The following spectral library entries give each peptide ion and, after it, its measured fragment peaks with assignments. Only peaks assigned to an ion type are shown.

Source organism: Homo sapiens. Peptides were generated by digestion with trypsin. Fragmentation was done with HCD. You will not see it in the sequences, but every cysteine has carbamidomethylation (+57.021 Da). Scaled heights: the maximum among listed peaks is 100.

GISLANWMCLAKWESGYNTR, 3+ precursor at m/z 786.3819
1. 136.076/7 immonium Y
2. 143.118/97 a2
3. 159.092/19 immonium W
4. 171.113/37 b2
5. 173.129/35 int(IS-CO)
6. 175.119/9 y1
7. 201.124/22 int(IS)
8. 240.134/28 b3-H2O
9. 258.145/31 b3
10. 273.136/7 int(NW-CO)
11. 301.130/9 int(NW)
12. 345.160/7 int(CLA)
13. 353.219/10 b4-H2O
14. 372.167/12 int(ANW)
15. 390.211/7 y3
16. 570.777/12 y9++
17. 610.294/16 y5
18. 697.326/51 y6
19. 742.850/27 y12++
20. 808.371/34 y13++
21. 826.368/48 y7
22. 901.412/32 y14++
23. 949.921/9 y15-NH3++
24. 958.433/47 y15++
25. 993.952/68 y16++
26. 1012.448/100 y8
27. 1050.496/17 y17++
28. 1085.501/8 y18-NH3++
29. 1094.010/39 y18++
30. 1140.544/51 y9
31. 1211.582/54 y10
32. 1324.663/23 y11
33. 1484.699/32 y12
34. 1615.741/18 y13
Confidence in the match: near certain

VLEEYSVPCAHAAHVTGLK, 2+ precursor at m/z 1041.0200
1. 136.075/4 immonium Y
2. 147.112/4 y1
3. 185.164/9 a2
4. 213.159/12 b2
5. 243.133/6 int(LE)
6. 259.091/9 int(EE)
7. 342.200/6 b3
8. 372.174/11 int(LEE)
9. 418.263/9 y4
10. 422.153/4 int(EEY)
11. 471.243/10 b4
12. 517.333/5 y5
13. 535.238/4 int(LEEY)
14. 608.259/6 int(PCAHAA)
15. 631.325/16 y12++
16. 654.391/9 y6
17. 703.327/8 b6-H2O
18. 721.337/4 b6
19. 725.427/9 y7
20. 796.464/9 y8
21. 933.521/9 y9
22. 1243.631/8 y12-H2O
23. 1261.640/100 y12
24. 1360.710/7 y13
25. 1447.740/12 y14
26. 1610.800/4 y15
Confidence in the match: near certain

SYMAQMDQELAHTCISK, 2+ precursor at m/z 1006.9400
1. 101.071/11 immonium Q
2. 104.053/25 immonium M
3. 129.102/13 y1-H2O
4. 130.086/7 y1-NH3
5. 136.075/12 immonium Y
6. 147.112/12 y1
7. 200.102/18 int(AQ)
8. 203.084/10 int(MA)
9. 223.106/79 a2
10. 234.143/33 y2
11. 251.101/100 b2
12. 331.141/26 int(MAQ)
13. 347.227/10 y3
14. 364.130/8 b3-H2O
15. 375.131/8 int(QMD)
16. 382.141/62 b3
17. 453.177/27 b4
18. 507.257/25 y4
19. 581.237/12 b5
20. 608.304/38 y5
21. 727.353/12 y6-H2O
22. 745.363/53 y6
23. 772.345/12 y13-NH3++
24. 816.398/47 y7
25. 929.481/27 y8
26. 1040.508/7 y9-H2O
27. 1058.525/18 y9
28. 1169.557/19 y10-NH3
29. 1186.582/18 y10
30. 1283.596/7 y11-H2O
31. 1301.608/41 y11
32. 1432.646/41 y12
33. 1543.683/13 y13-NH3
34. 1560.704/10 y13
35. 1631.744/13 y14
Confidence in the match: near certain